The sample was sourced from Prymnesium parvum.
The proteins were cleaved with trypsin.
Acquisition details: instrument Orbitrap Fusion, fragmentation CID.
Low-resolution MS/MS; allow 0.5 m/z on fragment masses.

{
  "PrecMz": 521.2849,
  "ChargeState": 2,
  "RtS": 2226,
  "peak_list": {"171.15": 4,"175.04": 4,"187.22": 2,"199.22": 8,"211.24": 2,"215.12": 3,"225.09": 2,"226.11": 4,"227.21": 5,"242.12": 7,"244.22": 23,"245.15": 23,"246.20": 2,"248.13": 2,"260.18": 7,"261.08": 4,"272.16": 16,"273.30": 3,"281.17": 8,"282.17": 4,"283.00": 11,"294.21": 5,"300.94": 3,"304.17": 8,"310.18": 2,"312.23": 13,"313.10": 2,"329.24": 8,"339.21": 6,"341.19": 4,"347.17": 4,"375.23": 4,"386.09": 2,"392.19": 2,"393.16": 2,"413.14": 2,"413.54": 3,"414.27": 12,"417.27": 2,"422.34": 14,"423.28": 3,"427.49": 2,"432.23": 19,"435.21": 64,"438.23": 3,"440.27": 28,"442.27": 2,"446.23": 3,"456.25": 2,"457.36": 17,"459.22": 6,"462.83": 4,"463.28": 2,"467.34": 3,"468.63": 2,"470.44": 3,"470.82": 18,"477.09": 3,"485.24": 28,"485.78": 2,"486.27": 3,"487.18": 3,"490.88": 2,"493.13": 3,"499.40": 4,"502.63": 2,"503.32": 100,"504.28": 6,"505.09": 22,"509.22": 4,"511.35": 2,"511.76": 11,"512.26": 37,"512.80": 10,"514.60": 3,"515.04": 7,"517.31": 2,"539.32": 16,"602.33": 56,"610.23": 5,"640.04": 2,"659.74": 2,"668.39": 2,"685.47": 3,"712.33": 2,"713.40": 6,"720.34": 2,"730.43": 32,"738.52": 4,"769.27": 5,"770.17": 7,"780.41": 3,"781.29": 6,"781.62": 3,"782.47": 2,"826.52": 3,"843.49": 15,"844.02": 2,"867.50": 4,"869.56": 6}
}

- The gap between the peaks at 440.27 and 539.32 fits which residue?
  Spacing 99.05 -> valine (V), residue mass 99.07.

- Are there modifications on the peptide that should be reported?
  No, there is none to report.

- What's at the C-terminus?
  Arginine, i.e. R.

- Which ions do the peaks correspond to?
  a2 171.15, y1 175.04, b2 199.22, b3-H2O 294.21, y2 304.17, b3 312.23, y3-H2O 414.27, y7²⁺ or b4-H2O 422.34, y3 432.23, b4 440.27, y8²⁺ 470.82, y4-H2O 485.24, y4 503.32, y4 isotope 504.28, p-H2O²⁺ 512.26, b5 539.32, y5 602.33, y6-NH3 713.40, y6 730.43, b7 738.52, y7 843.49, b8 867.50

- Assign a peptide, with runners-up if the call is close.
  TPLQVAQER
Probability: 99%

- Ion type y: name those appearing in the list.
  y1, y2, y3, y4, y5, y6, y7 and y8.